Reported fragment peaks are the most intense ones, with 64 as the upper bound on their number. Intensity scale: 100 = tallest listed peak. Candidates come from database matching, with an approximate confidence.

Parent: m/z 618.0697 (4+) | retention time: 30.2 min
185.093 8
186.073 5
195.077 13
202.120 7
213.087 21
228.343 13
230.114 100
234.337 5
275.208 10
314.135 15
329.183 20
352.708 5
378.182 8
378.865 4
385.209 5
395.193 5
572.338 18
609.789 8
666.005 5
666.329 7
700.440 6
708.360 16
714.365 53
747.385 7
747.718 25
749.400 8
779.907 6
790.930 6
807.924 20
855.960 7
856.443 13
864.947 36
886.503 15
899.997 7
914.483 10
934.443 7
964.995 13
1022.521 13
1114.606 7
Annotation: 275.208 y2 +KK, 572.338 y5 +PAE, 700.440 y6 +K, 886.503 y8 +GE, 1114.606 y10 +LD, 807.924 y16^2+, 864.947 y17^2+ +N, 914.483 y18^2+ +V, 964.995 y19^2+ +T, 1022.521 y20^2+ +D, 714.365 y21^3+ +P, 747.385 y22^3+ +V, 230.114 b2 +TQ, 329.183 b3 +V, 856.443 y17-NH3^2+, 213.087 b2-NH3, 202.120 a2, 314.135 internal PDT
Sequence: TQVPDTVNGGNSGKLDGEKPAEKK - 99%
Error: -0.4 ppm
Cleavages seen: 12 of 23
Source protein: Ras-related protein Rab-27B (Rab27b, Q99P58)
Taxon: Mus musculus
Residues whose order the peaks leave open: T1-Q2, G9-K14, L15-D16, G17-E18, P20-E22

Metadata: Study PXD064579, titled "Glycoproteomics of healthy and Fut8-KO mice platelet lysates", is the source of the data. The sample originates from Mus musculus. The sample: material: platelet lysate; extract: HILIC glycopeptide enrichment of tryptic peptides. Proteins were digested with trypsin. Peptides were fragmented with HCD and the spectra were recorded on Orbitrap Exploris 480.